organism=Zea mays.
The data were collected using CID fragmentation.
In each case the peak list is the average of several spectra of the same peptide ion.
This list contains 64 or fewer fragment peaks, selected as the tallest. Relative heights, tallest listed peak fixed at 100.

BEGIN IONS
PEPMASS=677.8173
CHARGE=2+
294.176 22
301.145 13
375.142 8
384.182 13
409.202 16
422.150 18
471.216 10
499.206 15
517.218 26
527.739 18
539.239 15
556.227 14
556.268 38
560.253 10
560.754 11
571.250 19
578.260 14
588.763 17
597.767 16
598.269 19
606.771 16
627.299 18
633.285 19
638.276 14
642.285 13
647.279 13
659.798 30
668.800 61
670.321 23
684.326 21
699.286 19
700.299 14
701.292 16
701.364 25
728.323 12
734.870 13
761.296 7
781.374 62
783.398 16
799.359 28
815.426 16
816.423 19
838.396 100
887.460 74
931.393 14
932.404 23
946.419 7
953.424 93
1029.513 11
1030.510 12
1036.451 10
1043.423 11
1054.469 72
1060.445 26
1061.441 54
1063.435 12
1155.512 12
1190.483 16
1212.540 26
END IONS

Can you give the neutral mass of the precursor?
Applying (m/z − 1.00728) × 2 yields 1353.620 Da.

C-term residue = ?
The residue is lysine (K).

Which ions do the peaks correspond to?
y2 +FK 294.176
y3 +D 409.202
y4 +F 556.268
y5 +A 627.299
y6 +G 684.326
y7 +P 781.374
y8 +G 838.396
y9 +D 953.424
y10 +T 1054.469
y10++ 527.739
y11 +T 1155.512
y11++ 578.260
y12 +G 1212.540
y12++ 606.771
y13++ +A 642.285
b4 301.145
b6 +TD 517.218
b10 799.359
b11 +F 946.419
b12 +D 1061.441
y4-NH3 539.239
y10-H2O 1036.451
y12-H2O++ 597.767
y13-H2O++ 633.285
b5-H2O 384.182
b6-H2O 499.206
b7-H2O 556.227
b12-H2O 1043.423
b13-H2O 1190.483
precursor-H2O++ 668.800
internal-GTTD 375.142
y12-H2O++ iso1 598.269

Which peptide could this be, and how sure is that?
AAGTTDGPGAFDFK
ID confidence: almost certain
Other candidates: n/a